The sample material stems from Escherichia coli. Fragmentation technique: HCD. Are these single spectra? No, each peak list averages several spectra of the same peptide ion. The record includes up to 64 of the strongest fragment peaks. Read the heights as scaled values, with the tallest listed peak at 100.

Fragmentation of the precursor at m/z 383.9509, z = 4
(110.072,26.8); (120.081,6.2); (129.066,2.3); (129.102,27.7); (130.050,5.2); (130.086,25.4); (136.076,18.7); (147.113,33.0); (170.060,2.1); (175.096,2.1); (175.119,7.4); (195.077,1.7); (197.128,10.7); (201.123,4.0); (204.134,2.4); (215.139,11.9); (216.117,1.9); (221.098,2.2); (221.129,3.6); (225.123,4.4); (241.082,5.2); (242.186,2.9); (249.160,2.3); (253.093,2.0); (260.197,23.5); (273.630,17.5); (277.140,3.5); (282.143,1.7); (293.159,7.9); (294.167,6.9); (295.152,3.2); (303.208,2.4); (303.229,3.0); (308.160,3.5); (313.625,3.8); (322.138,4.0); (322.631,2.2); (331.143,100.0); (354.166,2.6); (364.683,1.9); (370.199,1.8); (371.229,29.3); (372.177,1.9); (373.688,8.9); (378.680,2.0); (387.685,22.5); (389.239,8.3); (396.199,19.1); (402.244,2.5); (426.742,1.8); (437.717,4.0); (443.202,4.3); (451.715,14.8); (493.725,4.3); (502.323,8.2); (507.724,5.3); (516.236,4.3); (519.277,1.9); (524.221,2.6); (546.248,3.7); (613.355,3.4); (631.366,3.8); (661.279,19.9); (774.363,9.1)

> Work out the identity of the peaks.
[(147.113, "y1"), (260.197, "y2"), (389.239, "y3"), (502.323, "y4"), (631.366, "y5"), (294.167, "b2"), (216.117, "b3^2"), (546.248, "b4"), (273.630, "b4^2"), (661.279, "b5"), (331.143, "b5^2"), (221.098, "b5^3"), (774.363, "b6"), (387.685, "b6^2"), (451.715, "b7^2"), (516.236, "b8^2"), (129.102, "y1-H2O"), (130.086, "y1-NH3"), (242.186, "y2-H2O"), (371.229, "y3-H2O"), (613.355, "y5-H2O"), (277.140, "b2-NH3"), (322.138, "b5-H2O^2"), (322.631, "b5-NH3^2"), (378.680, "b6-H2O^2"), (443.202, "b7-NH3^2"), (507.724, "b8-NH3^2"), (253.093, "HD internal"), (354.166, "ELE-H2O internal"), (372.177, "ELE internal"), (524.221, "RHDD internal"), (110.072, "imm(H)")]

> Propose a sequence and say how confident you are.
1. HRHDDLQELELK	confident